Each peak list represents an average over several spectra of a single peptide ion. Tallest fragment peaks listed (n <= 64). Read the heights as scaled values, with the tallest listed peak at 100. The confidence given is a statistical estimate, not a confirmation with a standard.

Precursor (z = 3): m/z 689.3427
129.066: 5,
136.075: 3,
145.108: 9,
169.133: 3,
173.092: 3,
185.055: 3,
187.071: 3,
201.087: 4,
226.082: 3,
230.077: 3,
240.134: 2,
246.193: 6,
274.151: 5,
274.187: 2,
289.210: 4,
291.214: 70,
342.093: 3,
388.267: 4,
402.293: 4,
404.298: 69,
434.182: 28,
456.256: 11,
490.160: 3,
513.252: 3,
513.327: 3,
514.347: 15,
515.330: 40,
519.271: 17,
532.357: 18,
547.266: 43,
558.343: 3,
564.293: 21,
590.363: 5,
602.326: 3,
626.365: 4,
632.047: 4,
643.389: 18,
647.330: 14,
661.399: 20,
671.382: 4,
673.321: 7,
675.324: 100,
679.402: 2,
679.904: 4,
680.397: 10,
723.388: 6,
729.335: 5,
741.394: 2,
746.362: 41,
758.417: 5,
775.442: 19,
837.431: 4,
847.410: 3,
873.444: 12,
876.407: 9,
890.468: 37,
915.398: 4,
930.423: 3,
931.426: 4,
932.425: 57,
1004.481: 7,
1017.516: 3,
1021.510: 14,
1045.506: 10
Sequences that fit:
1. [+144.1021]-EC[+57.0215]LQAEGLMDNEQLK[+144.1021] | 0.99
Modified residues: an iTRAQ 4-plex tag on the N-terminus, carbamidomethylation on C2 and an iTRAQ 4-plex tag on K15
Formula: C80[13C]6H144N22[15N]2O30S2
Calculated mass: 2065.0064 Da
Stretches of unproven order: E6-G7
Ions assigned:
145.108 → whole tag
173.092 → internal AE-CO
187.071 → internal EG
201.087 → internal AE
230.077 → internal DN
274.151 → b1
274.187 → y1-NH3
291.214 → y1
404.298 → y2
434.182 → b2
490.160 → internal MDNE
514.347 → y3-H2O
515.330 → y3-NH3
519.271 → a3
532.357 → y3
547.266 → b3
643.389 → y4-H2O
647.330 → a4
661.399 → y4
675.324 → b4
729.335 → b5-NH3
746.362 → b5
758.417 → y5-NH3
775.442 → y5
873.444 → y6-NH3
890.468 → y6
915.398 → b7-NH3
932.425 → b7
1004.481 → y7-NH3
1017.516 → a8
1021.510 → y7
1045.506 → b8

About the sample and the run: Taxon: Plasmodium falciparum. Which fragmentation method? HCD.